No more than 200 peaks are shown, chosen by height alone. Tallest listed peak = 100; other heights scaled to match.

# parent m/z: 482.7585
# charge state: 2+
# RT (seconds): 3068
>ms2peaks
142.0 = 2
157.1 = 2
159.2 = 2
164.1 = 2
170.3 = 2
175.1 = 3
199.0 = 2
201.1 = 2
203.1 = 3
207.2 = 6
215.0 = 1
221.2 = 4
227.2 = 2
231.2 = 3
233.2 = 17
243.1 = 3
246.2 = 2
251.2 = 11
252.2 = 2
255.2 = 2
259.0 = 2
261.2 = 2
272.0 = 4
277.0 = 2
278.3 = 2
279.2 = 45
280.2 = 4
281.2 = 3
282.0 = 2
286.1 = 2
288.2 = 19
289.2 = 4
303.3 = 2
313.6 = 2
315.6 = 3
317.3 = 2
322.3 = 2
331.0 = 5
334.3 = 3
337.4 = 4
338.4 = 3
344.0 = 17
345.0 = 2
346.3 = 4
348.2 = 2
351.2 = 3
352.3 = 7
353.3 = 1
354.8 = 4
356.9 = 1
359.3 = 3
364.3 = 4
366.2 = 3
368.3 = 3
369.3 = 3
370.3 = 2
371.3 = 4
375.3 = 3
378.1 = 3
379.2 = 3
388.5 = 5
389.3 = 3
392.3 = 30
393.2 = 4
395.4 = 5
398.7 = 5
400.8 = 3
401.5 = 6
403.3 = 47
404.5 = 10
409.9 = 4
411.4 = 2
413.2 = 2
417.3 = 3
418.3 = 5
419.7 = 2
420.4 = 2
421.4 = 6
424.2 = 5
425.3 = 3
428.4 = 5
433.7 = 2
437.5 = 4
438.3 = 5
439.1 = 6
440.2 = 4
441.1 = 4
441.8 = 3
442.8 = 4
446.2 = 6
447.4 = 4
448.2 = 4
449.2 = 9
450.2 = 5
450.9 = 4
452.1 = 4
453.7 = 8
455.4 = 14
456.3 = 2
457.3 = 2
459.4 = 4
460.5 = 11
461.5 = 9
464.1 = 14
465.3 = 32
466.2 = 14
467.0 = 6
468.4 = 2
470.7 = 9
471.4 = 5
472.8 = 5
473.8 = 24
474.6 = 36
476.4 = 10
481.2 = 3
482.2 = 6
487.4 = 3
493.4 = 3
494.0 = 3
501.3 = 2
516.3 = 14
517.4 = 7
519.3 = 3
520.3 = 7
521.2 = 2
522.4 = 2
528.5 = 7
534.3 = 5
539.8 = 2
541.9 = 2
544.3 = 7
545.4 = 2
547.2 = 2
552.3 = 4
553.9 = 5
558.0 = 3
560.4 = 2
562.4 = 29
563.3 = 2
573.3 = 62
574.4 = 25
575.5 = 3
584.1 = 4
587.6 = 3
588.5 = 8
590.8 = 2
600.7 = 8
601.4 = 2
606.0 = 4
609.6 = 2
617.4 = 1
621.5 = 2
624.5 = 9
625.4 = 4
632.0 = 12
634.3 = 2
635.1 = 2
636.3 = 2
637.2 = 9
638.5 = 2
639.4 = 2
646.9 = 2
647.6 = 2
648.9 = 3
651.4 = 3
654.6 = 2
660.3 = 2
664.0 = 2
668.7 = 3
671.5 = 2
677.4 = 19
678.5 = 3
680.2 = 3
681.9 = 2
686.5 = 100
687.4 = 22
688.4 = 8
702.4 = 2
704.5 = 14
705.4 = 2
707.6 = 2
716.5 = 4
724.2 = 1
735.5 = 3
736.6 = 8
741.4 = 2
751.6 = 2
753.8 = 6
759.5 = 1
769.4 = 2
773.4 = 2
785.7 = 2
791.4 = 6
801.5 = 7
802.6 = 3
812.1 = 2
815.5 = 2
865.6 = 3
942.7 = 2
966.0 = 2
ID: YN(deam)LGLDLR
Assignment confidence: high, 98%
Modifications: deamidation on N2 | Calculated mass: 963.5025 Da | Precursor error: -0.1 ppm | Bond coverage: 7 of 7 | Observed mass: 963.502 Da
Assignments: 686.5 y6 | 573.3 y5 | 403.3 y3 | 279.2 b2 | 392.3 b3 | 562.4 b5 | 574.4 y5 iso1 | 473.8 parent-H2O^2 | 687.4 y6 iso1 | 288.2 y2 | 677.4 b6 | 344.0 y6^2 | 516.3 y4 | 251.2 a2 | 449.2 b4 | 801.5 y7 | 393.2 b3 iso1 | 364.3 a3 | 175.1 y1 | 375.3 b3-NH3 | 678.5 b6 iso1 | 802.6 y7 iso1 | 563.3 b5 iso1

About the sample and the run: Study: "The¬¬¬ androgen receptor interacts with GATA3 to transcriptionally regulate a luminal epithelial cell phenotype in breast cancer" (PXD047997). This sample is of Homo sapiens origin. The peptides come from proteins digested with trypsin. Data were collected with CID fragmentation on LTQ Orbitrap Velos. The fragment scans are low resolution (about ±0.5 m/z).